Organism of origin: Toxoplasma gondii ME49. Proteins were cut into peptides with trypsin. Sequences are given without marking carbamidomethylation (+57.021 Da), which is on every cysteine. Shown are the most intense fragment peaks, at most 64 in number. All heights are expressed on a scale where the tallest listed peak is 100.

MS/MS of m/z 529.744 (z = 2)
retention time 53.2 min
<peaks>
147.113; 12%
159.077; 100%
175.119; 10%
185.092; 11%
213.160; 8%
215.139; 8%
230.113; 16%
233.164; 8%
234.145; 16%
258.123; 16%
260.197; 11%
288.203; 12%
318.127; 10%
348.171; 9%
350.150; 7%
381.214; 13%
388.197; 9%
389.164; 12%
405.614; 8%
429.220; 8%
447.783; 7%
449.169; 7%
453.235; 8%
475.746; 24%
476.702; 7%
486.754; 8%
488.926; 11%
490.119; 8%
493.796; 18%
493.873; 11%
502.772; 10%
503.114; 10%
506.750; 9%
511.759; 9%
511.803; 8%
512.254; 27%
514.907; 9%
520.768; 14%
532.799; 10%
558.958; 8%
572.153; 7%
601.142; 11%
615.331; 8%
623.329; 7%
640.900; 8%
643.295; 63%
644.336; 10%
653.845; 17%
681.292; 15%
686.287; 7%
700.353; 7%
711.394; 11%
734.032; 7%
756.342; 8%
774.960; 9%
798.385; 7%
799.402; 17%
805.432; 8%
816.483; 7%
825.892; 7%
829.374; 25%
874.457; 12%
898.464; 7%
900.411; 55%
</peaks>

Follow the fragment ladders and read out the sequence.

With a charge of 2+, the precursor at m/z 529.744 amounts to 1057.473 Da as a neutral molecule.

y series (read from the C-terminus; start 19.018, water plus a proton):
y1 147.113: +128.095 = K
y2 234.145: +87.032 = S
y3 381.214: +147.069 = F
y4 512.254: +131.040 = M
y5 643.295: +131.041 = M
y6 829.374: +186.079 = W
y7 900.411: +71.037 = A
From: last y ion; to: whole peptide (MH+); difference: 158.07 = possibly A + S, or G + T

Reading from the N-terminal end, the b series starts at a proton (1.007):
b2 159.077: +158.070 = possibly A + S, or G + T
b3 230.113: +71.036 = A

Sequence with mass gaps: [158.070]AWMMFSK.

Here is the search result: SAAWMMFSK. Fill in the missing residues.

Gap 158.070 -> SA (158.069)
Total: 1057.473 Da calculated, 1057.473 Da from the precursor.

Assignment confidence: 0.99
Ion assignments:
y1 147.113
y2 234.145
y3 381.214
y4 512.254
y5 643.295
y6 829.374
y7 900.411
b2 159.077
b3 230.113
int(AWM) 389.164
int(WMM) 449.169